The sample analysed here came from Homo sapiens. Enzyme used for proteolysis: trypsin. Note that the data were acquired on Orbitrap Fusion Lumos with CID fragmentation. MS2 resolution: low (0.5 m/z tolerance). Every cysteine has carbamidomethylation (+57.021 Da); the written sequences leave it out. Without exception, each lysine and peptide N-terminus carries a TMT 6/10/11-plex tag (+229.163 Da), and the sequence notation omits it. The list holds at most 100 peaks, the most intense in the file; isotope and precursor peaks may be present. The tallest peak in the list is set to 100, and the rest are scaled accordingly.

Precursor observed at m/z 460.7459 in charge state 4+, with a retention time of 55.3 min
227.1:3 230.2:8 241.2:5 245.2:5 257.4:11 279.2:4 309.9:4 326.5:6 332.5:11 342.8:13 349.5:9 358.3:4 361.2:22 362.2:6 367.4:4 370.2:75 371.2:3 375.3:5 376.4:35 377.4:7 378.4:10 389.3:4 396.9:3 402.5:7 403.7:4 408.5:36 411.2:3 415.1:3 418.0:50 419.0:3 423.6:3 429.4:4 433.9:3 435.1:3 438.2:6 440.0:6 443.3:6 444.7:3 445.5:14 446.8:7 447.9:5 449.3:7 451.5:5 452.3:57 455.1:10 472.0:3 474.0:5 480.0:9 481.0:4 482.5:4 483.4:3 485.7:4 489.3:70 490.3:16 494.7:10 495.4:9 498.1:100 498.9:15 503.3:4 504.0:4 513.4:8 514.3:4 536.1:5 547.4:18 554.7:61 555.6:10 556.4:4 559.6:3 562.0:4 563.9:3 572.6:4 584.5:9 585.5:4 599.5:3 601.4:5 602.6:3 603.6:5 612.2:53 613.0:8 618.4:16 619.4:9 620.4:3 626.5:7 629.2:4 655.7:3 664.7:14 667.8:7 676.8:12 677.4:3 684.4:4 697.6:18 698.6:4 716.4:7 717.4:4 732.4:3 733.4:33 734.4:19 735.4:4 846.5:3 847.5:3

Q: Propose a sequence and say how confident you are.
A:
1. MQEDLCHIAHK, 99%

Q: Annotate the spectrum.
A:
257.4  y2 2+
332.5  y6 3+
349.5  y4 2+
361.2  b1
362.2  b1 13C
370.2  y7 3+
376.4  y1
377.4  y1 13C
408.5  y8 3+
418.0  y5 2+
489.3  b2
490.3  b2 13C
495.4  y2-H2O
498.1  y6 2+
513.4  y2
554.7  y7 2+
584.5  y3
585.5  y3 13C
612.2  y8 2+
618.4  b3
664.7  b9 2+
676.8  y9 2+
697.6  y4
698.6  y4 13C
733.4  b4
734.4  b4 13C
846.5  b5